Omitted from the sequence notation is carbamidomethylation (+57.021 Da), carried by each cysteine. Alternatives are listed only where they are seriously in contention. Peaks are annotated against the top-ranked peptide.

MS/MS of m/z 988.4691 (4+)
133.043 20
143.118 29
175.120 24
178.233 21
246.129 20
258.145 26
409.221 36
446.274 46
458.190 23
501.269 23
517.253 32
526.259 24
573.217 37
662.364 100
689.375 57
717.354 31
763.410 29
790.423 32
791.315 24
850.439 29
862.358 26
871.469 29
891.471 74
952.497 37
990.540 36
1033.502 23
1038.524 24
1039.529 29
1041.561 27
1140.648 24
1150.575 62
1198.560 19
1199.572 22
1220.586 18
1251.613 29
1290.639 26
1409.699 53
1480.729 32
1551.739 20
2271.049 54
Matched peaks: none made
Peptide: no confident match

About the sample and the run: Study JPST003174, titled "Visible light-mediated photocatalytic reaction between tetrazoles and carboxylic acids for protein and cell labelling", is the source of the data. The proteins had been digested by trypsin. Fragmentation mode: HCD.